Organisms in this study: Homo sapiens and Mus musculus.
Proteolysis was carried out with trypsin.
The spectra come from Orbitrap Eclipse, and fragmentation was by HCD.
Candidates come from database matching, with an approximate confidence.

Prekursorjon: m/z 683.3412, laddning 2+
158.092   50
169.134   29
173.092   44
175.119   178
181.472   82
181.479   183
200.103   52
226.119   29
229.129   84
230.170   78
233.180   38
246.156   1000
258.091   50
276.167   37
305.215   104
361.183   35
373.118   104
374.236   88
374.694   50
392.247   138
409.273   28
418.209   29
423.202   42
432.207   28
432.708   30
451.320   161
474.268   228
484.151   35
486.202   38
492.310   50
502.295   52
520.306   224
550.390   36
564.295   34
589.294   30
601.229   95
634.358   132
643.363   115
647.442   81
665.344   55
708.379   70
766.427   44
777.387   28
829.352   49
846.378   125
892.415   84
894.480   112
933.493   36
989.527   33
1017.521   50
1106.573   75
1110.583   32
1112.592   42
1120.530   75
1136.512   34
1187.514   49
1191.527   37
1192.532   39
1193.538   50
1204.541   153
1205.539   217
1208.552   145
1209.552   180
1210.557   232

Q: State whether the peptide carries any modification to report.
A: Yes. Present: a TMTpro tag on the N-terminus and carbamidomethylation on C4.

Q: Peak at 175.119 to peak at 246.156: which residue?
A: Here the gap is 71.037, a match for alanine (A) with its residue mass of 71.037.

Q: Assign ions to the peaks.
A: y1 (175.119) | y2 (246.156) | y3 (361.183) | y4 (474.268) | y5 (589.294) | y7 (846.378) | b1 (392.247) | b2 (520.306) | b4 (777.387) | b5 (892.415) | b7 (1120.530) | y1-NH3 (158.092) | y2-NH3 (229.129) | y7-NH3 (829.352) | b2-H2O (502.295) | a2 (492.310) | internal-QP (226.119) | internal-PC(cam) (258.091) | internal-PC(cam)D (373.118) | internal-PC(cam)DL (486.202) | internal-PC(cam)DLD (601.229) | intact tag (305.215)

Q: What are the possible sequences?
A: (tmtpro)-SQPC(cam)DLDAR
Probability: 99%
Other contenders: n/a

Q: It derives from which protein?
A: Protein FAM53C (FAM53C, Q9NYF3, Homo sapiens), residues 273 to 281 (not unique: other genes encoding it, 1).

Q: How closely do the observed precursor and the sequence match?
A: The computed m/z is 683.3412; the error is therefore 0.0 ppm.

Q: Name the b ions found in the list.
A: b1, b2, b4, b5 and b7.